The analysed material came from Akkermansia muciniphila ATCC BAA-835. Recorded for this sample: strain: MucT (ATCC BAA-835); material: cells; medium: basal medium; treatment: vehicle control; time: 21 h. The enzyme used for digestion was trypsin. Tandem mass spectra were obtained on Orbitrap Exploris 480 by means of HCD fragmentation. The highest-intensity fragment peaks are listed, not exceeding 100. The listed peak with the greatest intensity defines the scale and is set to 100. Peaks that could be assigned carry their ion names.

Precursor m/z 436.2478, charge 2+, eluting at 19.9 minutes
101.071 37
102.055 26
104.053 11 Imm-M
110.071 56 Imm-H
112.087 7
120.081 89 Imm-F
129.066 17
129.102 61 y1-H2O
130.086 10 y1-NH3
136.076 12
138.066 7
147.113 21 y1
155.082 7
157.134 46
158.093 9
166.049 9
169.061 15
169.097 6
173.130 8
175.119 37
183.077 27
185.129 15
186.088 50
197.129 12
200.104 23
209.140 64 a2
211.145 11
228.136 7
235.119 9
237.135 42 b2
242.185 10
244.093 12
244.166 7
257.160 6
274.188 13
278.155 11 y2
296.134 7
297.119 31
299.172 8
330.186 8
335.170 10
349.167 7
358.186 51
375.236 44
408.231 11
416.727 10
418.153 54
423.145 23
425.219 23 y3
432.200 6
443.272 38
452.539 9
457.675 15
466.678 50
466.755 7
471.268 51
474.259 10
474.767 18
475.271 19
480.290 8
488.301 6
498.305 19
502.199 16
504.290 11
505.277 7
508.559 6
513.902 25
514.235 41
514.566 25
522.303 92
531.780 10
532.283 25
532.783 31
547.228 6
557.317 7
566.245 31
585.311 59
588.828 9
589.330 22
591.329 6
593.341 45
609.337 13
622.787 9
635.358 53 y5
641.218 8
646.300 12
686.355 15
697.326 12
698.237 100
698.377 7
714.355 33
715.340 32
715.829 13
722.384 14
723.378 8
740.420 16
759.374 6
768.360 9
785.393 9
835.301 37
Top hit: HVPIFMK - very likely
Modified residues: none
Theoretical neutral mass: 870.4786 Da
Mass error: +2.8 ppm
Backbone bonds with an ion: 4 of 6
Taxon: Akkermansia muciniphila
Precursor neutral mass: 870.481 Da
Stretches of unproven order: H1-V2, P3-I4